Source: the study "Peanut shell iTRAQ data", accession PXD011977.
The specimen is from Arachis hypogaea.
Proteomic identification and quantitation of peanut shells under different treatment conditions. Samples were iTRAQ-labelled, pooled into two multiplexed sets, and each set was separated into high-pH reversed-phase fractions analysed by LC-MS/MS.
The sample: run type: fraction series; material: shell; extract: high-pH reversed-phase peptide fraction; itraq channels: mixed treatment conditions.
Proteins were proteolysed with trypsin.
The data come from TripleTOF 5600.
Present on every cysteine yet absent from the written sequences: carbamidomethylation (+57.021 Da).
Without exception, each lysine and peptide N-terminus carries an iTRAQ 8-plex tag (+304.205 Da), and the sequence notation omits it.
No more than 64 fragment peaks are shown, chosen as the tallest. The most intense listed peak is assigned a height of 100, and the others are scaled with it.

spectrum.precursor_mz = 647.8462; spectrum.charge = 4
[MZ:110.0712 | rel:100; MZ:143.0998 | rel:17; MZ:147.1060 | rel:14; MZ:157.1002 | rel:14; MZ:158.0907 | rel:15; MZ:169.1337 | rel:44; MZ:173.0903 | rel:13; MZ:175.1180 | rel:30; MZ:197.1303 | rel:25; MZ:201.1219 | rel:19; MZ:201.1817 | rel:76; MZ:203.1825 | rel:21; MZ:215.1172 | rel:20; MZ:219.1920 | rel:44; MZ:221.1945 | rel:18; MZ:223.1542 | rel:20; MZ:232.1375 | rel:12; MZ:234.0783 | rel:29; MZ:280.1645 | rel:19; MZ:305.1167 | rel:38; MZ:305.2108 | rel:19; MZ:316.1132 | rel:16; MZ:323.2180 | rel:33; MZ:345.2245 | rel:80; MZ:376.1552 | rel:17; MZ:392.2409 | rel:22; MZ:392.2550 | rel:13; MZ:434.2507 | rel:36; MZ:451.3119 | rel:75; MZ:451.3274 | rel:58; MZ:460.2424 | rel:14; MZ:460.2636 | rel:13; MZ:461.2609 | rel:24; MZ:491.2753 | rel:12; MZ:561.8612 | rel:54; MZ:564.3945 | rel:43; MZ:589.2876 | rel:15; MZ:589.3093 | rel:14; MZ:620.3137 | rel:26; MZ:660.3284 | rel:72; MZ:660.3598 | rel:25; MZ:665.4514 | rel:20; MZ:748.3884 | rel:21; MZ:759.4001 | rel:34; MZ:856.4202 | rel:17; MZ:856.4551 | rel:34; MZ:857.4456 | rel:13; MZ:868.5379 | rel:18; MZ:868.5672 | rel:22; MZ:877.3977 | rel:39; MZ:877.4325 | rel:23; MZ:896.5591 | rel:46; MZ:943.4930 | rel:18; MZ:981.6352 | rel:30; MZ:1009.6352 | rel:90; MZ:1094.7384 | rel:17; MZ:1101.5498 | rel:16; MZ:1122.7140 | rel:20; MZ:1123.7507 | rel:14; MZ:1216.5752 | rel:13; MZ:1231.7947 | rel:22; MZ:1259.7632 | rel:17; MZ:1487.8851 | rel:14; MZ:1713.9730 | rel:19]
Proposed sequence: EGEQEFSTADPVTEVTIK
Reliability: 0.90
Other contenders: none
Precursor error: +3.0 ppm
Backbone bonds with an ion: 8 of 17
Peak identities: 305.2108 (whole tag); 434.2507 (b1); 451.3119 (y1); 491.2753 (b2); 564.3945 (y2); 620.3137 (b3); 665.4514 (y3); 748.3884 (b4); 856.4551 (y13^2+); 877.4325 (b5)